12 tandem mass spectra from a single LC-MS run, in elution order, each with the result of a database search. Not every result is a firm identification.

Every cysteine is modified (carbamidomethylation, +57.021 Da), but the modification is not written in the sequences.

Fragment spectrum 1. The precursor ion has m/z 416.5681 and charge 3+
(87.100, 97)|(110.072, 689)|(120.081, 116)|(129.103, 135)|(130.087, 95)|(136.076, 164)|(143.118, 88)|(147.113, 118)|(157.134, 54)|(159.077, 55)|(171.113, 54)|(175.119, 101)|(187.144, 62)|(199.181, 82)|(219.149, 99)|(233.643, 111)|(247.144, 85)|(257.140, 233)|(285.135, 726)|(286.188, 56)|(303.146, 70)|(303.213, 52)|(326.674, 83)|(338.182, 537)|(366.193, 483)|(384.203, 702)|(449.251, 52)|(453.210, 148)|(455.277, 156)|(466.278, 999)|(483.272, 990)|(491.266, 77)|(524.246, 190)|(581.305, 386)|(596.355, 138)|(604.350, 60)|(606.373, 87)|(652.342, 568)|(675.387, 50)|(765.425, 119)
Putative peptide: no confident match

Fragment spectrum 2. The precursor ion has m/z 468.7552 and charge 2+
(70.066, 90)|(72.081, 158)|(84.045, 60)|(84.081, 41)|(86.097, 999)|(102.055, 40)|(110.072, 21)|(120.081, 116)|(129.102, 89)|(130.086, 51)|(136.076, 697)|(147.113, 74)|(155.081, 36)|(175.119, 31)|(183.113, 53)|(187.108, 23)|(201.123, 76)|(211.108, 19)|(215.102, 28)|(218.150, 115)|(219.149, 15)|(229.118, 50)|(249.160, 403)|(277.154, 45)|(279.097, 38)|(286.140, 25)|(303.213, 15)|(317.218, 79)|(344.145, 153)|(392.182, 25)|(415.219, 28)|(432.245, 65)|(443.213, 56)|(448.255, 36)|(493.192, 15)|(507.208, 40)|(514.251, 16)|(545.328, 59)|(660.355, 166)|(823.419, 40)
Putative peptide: no confident match

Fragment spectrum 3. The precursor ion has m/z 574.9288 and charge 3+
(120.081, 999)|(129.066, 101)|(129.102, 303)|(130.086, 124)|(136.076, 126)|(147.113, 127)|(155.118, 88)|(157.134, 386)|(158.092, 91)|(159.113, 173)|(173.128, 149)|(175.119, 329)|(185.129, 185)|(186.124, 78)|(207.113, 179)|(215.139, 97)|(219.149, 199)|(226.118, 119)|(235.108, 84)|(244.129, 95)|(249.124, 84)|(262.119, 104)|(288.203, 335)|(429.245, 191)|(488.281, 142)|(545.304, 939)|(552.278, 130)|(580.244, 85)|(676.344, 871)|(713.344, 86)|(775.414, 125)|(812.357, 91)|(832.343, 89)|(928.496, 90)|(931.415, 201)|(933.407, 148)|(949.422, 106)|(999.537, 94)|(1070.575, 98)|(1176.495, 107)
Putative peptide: no peptide assigned

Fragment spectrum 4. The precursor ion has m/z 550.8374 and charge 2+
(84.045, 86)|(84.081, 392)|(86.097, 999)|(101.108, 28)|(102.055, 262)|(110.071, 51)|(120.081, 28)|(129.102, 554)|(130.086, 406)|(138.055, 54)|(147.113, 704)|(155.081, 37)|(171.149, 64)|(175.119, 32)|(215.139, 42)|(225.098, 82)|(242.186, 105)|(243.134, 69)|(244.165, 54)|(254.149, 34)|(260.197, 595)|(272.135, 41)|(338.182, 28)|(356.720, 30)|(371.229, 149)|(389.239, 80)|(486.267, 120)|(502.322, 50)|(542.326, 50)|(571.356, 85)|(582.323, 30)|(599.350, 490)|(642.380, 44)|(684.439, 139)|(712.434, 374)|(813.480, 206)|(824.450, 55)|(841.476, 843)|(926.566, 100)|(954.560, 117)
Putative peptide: no confident match

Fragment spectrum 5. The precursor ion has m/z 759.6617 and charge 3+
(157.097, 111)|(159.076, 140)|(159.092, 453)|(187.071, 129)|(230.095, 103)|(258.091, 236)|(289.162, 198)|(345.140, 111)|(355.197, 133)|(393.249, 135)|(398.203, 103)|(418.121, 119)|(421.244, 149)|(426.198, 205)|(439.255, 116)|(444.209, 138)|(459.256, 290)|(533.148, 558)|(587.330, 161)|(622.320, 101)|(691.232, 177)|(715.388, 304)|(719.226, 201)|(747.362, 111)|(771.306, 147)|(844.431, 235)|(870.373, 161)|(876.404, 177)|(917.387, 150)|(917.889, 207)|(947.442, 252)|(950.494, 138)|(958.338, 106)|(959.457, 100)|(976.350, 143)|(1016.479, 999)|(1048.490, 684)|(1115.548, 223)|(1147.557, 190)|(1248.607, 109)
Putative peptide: not identified

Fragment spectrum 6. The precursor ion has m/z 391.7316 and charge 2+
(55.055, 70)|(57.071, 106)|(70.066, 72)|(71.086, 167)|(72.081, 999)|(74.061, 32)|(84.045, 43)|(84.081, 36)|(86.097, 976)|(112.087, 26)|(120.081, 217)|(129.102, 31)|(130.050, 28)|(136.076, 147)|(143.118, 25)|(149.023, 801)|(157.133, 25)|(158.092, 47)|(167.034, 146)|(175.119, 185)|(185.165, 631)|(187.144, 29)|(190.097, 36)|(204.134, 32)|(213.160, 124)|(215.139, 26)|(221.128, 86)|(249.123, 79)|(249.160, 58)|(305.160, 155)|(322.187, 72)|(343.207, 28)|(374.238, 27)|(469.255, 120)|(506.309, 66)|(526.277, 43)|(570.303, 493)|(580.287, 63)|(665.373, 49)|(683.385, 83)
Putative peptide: unidentified

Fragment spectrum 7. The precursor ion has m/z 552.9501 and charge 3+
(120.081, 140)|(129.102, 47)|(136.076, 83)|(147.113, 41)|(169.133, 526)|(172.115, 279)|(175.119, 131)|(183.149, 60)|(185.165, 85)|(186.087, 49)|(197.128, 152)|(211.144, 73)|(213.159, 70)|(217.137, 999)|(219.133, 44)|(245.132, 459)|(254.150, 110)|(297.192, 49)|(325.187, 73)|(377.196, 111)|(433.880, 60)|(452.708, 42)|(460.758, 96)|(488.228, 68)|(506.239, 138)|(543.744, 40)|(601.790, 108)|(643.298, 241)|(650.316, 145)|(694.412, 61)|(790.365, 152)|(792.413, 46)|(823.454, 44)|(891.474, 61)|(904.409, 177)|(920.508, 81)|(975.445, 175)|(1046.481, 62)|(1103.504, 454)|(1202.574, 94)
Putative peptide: not identified

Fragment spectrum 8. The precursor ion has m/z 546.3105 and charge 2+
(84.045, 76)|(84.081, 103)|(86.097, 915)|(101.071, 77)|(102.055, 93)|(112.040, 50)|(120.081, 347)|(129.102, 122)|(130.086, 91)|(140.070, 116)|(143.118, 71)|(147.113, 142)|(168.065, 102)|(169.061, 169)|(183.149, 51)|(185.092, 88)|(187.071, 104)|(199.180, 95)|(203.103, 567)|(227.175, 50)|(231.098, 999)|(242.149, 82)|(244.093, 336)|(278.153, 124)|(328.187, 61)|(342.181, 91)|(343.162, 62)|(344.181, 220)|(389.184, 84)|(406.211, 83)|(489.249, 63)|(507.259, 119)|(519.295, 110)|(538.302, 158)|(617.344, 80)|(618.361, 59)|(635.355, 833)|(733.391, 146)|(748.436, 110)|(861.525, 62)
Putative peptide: no confident match

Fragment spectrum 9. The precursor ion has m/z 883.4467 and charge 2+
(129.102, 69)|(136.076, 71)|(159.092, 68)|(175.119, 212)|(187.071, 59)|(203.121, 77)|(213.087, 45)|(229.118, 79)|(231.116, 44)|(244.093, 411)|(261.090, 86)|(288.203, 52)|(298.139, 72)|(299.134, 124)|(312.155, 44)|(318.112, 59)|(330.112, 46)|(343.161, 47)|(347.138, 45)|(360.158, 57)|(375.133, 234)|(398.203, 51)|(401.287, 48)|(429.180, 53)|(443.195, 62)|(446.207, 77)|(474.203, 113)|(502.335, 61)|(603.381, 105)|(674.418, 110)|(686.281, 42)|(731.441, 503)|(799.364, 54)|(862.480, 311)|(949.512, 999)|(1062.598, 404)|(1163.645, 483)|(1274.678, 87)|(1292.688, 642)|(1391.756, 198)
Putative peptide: no peptide assigned

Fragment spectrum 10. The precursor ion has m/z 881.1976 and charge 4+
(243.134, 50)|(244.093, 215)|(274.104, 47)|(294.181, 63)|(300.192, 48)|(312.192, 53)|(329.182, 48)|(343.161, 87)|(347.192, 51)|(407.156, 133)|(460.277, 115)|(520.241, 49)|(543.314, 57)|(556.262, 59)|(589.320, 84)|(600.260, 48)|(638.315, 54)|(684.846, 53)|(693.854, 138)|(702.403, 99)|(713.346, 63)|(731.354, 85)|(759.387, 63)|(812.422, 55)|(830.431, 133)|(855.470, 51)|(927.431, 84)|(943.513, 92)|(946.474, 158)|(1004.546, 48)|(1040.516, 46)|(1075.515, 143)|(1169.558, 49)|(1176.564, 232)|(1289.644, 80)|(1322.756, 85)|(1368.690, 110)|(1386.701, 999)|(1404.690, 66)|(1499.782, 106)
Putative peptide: not identified

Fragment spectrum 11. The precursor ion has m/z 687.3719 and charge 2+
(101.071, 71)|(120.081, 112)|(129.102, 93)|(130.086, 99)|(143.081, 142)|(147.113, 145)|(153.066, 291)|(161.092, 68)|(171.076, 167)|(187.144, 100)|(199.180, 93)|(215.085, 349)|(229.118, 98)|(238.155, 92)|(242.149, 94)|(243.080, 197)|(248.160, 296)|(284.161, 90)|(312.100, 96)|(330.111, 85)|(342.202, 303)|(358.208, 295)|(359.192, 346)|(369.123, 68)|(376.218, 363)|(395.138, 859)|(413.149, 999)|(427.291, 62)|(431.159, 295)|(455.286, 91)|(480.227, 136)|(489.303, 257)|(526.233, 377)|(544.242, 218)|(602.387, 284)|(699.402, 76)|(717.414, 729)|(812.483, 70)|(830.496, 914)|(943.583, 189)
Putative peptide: DLIKQTLNDWK (45%)
Fragment assignments: 147.113 [y1], 229.118 [b2], 342.202 [b3], 699.402 [b6], 812.483 [b7], 129.102 [y1-H2O], 130.086 [y1-NH3], 101.071 [imm. Q]

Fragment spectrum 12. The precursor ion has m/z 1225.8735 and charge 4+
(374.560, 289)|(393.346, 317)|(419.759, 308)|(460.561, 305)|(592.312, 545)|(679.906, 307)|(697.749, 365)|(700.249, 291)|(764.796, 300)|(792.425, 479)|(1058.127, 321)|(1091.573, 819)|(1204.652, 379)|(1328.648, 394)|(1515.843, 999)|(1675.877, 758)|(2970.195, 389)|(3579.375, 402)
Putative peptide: not identified

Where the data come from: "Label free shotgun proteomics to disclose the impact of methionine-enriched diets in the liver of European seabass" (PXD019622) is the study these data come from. Source species: Dicentrarchus labrax. Conditions of this sample: material: liver; time: 85 days of feeding. Cleavage enzyme: trypsin. Instrument: Q Exactive.